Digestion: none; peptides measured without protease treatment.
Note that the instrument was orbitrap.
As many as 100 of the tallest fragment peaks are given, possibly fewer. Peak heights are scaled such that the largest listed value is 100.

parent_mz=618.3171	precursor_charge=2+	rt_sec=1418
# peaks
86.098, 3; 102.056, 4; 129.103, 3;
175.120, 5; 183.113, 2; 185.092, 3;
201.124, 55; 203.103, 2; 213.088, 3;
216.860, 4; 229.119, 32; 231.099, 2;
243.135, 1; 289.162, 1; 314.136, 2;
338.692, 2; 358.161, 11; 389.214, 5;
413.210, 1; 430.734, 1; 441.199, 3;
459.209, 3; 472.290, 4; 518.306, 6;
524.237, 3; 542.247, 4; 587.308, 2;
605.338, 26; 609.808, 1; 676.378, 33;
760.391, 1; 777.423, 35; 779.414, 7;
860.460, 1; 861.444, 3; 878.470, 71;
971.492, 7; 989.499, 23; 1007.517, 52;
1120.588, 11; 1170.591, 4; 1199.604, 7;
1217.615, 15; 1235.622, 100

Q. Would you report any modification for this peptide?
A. None.

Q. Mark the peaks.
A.
ion	m/z
y1	175.120
y2	289.162
y4	518.306
y5	605.338
y6	676.378
y6++	338.692
y7	777.423
y7++	389.214
y8	878.470
y9	1007.517
y10	1120.588
b2	229.119
b3	358.161
b4	459.209
y7-NH3	760.391
y8-H2O	860.460
y8-NH3	861.444
y8-H2O++	430.734
y9-H2O	989.499
b4-H2O	441.199
b5-H2O	542.247
a2	201.124
prec-NH3++	609.808
prec	1235.622
int. TT-H2O	185.092
int. TT	203.103
int. ET-H2O	213.088
int. ET	231.099
int. LE	243.135
imm(L/I)	86.098
imm(E)	102.056

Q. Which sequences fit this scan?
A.
#1 DLETTASKTNR - 0.99

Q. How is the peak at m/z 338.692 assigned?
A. m/z 338.692 represents y6++, namely the last 6 residues (ASKTNR), charge 2+.

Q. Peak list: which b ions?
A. b2, b3 and b4.

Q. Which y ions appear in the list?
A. y1, y2, y4, y5, y6, y7, y8, y9 and y10.

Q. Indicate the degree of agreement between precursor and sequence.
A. Error in ppm: +3.5 (calculated m/z 618.3149).